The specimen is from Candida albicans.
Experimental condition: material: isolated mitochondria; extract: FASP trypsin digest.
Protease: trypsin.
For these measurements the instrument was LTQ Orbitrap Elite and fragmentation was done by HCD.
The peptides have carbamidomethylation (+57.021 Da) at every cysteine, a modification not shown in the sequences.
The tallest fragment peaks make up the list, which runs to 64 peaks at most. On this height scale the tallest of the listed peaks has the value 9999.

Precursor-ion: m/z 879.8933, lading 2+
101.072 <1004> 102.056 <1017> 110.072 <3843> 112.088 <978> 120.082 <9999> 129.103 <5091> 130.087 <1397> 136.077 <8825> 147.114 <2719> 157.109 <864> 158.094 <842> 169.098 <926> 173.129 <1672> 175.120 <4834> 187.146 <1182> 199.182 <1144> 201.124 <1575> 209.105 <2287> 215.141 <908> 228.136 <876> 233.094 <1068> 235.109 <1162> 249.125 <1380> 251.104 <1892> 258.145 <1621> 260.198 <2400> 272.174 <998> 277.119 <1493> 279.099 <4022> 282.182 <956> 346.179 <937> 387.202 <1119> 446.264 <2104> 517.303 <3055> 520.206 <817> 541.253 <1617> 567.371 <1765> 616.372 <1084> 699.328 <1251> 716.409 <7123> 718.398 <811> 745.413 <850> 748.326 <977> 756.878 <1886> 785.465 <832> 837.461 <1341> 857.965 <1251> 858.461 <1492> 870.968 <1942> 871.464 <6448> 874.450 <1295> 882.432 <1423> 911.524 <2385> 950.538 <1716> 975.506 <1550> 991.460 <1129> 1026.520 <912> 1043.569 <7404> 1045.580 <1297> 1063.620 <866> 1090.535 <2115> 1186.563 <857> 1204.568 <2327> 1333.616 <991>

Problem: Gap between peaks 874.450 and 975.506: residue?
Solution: The residue mass of threonine (T) is 101.048, which matches the gap of 101.056.

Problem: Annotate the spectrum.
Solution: 147.114 = y1 | 260.198 = y2 | 446.264 = y4 | 517.303 = y5 | 616.372 = y6 | 745.413 = y7 | 874.450 = y8 | 975.506 = y9 | 1090.535 = y10 | 1204.568 = y11 | 1333.616 = y12 | 279.099 = b2 | 129.103 = y1-18 | 130.087 = y1-17 | 1186.563 = y11-18 | 251.104 = a2 | 228.136 = internal-VAG | 102.056 = E immonium | 120.082 = F immonium | 136.077 = Y immonium

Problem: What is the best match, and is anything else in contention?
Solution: YDFENDTEEVAGELK [0.99]

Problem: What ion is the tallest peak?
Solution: The identity of the m/z 120.082 peak is F immonium: the immonium ion of phenylalanine.